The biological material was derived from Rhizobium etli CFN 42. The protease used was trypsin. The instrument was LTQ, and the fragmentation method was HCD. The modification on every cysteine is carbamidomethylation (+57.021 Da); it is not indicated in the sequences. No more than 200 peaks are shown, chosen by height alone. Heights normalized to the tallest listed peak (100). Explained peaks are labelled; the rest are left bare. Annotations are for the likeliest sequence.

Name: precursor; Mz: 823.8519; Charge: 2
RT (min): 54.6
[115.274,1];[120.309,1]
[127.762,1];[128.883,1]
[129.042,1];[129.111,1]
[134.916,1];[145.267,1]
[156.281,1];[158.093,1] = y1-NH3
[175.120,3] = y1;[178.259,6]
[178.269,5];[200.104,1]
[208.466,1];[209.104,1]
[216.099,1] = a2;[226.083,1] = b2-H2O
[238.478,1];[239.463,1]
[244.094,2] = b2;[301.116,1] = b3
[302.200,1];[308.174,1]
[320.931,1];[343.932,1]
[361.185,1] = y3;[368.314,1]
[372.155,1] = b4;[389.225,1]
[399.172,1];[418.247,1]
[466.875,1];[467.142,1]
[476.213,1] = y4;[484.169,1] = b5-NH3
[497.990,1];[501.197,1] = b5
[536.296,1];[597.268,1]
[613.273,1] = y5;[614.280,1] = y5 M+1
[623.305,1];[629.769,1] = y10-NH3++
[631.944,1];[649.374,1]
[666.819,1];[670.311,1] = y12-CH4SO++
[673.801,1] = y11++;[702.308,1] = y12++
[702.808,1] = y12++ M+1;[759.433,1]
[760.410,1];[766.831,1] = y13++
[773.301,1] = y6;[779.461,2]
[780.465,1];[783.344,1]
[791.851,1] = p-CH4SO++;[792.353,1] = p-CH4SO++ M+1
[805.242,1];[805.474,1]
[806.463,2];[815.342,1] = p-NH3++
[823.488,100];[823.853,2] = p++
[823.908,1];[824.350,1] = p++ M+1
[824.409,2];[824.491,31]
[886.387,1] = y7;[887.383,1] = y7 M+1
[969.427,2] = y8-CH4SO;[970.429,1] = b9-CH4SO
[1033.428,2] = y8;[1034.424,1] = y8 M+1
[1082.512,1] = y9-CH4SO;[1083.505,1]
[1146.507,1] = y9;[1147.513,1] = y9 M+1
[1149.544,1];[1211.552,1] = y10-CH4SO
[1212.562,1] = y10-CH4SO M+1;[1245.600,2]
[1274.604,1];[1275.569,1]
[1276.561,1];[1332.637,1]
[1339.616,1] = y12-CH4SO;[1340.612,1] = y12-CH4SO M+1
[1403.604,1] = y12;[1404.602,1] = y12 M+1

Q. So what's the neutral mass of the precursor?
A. Multiplying (m/z − 1.00728) by 2 gives a neutral mass of 1645.689 Da.

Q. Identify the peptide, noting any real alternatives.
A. NEGAEIM[Oxidation]LCHDADR [confident, 99%]